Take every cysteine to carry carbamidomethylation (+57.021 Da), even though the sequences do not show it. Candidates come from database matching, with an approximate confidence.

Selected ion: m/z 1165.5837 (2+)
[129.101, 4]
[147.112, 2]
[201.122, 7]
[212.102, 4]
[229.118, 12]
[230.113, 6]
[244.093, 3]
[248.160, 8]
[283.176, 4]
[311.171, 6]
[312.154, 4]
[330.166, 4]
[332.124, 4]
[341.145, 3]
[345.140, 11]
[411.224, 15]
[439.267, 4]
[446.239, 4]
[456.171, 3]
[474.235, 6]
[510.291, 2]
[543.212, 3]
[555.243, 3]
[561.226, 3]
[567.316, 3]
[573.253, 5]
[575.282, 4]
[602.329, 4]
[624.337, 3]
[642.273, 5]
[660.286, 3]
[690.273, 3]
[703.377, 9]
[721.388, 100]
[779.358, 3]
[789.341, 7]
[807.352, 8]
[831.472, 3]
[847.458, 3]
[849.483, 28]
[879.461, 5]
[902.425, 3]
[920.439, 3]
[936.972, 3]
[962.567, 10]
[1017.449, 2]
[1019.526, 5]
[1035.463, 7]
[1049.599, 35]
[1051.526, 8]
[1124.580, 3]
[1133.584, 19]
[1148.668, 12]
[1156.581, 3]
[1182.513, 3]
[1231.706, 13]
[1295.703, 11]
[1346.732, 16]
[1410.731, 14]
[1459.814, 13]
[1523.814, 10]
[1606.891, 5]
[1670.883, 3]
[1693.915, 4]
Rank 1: VETQDSFLDM(+15.99)VSLKPGGVYTK (very strong)
Modified residues: oxidation on M10
Molecular formula: C103H164N24O35S
Intensity explained: 93%
Bond coverage: 19 of 20
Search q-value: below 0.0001
Precursor neutral mass: 2329.153 Da
Assignments:
129.10 y(1)-H2O
147.11 y(1)
201.12 a(2)
212.10 internal PGG
229.12 b(2)
230.11 internal TQ
244.09 internal QD
248.16 y(2)
283.18 internal KPG
311.17 internal PGGV
312.15 b(3)-H2O
330.17 b(3)
345.14 internal TQD
411.22 y(3)
474.24 internal PGGVY
510.29 y(4)
555.24 b(5)-H2O
567.32 y(5)
573.25 b(5)
575.28 internal PGGVYT
624.34 y(6)
642.27 b(6)-H2O
660.29 b(6)
703.38 y(7)-H2O
721.39 y(7)
779.36 a(7)
789.34 b(7)-H2O
807.35 b(7)
831.47 y(8)-H2O
847.46 y(16)-CH4SO++
849.48 y(8)
879.46 y(16)++
902.43 b(8)-H2O
920.44 b(8)
936.97 y(17)++
962.57 y(9)
1017.45 b(9)-H2O
1019.53 y(19)-CH4SO++
1035.46 b(9)
1049.60 y(10)
1051.53 y(19)++
1133.58 precursor-CH4SO++
1148.67 y(11)
1156.58 precursor-H2O++
1231.71 y(12)-CH4SO
1295.70 y(12)
1346.73 y(13)-CH4SO
1410.73 y(13)
1459.81 y(14)-CH4SO
1523.81 y(14)
1606.89 y(15)-CH4SO
1670.88 y(15)
1693.92 y(16)-CH4SO

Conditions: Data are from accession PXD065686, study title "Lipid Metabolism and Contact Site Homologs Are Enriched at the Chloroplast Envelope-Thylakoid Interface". The sample comes from Lathyrus oleraceus. The sample: material: chloroplast membrane fraction; extract: sucrose gradient membrane fraction, in-gel tryptic digest. Protease for the digest: trypsin. The data come from Orbitrap Eclipse.